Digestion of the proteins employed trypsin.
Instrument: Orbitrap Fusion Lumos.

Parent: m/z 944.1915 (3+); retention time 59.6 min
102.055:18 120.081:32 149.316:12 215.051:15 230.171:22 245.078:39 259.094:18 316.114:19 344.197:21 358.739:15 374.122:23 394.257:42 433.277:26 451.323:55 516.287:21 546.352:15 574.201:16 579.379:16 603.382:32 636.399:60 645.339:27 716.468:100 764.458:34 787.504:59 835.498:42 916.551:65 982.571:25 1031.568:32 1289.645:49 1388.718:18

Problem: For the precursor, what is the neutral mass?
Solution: Mass (neutral) 2829.553 Da, computed as (m/z − 1.00728) × 3.

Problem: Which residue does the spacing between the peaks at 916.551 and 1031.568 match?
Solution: Subtraction gives 115.017, which matches the residue mass of aspartate (D) (115.027).

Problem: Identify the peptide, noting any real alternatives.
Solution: (tmtpro)-QLGLAEDEEVLFTVFAQGQK(tmtpro)
Chance of being right: 99%

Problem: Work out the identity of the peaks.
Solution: 451.323 [y1], 579.379 [y2], 636.399 [y3], 764.458 [y4], 835.498 [y5], 982.571 [y6], 433.277 [b1], 546.352 [b2], 603.382 [b3], 716.468 [b4], 787.504 [b5], 916.551 [b6], 1031.568 [b7], 1289.645 [b9], 1388.718 [b10], 245.078 [int(ED)], 259.094 [int(EE)], 316.114 [int(AED)], 374.122 [int(EDE)], 102.055 [immonium E], 120.081 [immonium F]

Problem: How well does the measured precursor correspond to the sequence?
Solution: Since the calculated m/z is 944.1876, the error works out to +4.1 ppm.

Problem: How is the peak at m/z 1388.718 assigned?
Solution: At m/z 1388.718 the ion is b10, which denotes the first 10 residues (QLGLAEDEEV), charge 1+.